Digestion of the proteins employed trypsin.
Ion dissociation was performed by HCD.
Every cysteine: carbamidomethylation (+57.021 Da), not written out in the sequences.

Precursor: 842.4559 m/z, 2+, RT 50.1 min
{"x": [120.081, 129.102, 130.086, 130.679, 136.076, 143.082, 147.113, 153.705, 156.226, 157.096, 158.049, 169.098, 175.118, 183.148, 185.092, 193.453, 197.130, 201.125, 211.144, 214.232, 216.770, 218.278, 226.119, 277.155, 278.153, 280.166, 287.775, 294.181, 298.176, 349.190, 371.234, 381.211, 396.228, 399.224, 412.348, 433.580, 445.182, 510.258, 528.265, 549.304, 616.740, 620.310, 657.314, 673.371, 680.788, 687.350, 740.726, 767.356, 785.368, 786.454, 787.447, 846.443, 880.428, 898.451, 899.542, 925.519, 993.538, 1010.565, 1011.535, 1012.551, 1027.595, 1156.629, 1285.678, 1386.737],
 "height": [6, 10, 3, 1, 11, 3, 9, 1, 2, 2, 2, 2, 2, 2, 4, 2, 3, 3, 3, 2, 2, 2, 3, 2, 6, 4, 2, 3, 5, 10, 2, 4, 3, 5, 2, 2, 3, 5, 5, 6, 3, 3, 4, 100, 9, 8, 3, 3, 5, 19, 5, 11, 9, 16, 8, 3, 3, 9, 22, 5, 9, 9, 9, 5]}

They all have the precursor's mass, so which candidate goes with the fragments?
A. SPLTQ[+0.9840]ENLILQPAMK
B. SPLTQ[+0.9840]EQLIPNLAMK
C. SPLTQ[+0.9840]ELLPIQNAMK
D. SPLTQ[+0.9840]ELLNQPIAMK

Candidate B. Matching b and y ions: 12 for A, 18 for B, 12 for C and 12 for D.

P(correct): 99%
Peak assignments: 147.113 y1, 278.153 y2, 349.190 y3, 673.371 y6, 786.454 y7, 899.542 y8, 1027.595 y9, 1156.629 y10, 1285.678 y11, 1386.737 y12, 185.092 b2, 298.176 b3, 399.224 b4, 528.265 b5, 657.314 b6, 785.368 b7, 898.451 b8, 1011.535 b9, 129.102 y1-H2O, 130.086 y1-NH3, 1010.565 y9-NH3, 280.166 b3-H2O, 381.211 b4-H2O, 510.258 b5-H2O, 767.356 b7-H2O, 157.096 a2, 183.148 internal PL-CO, 211.144 internal PL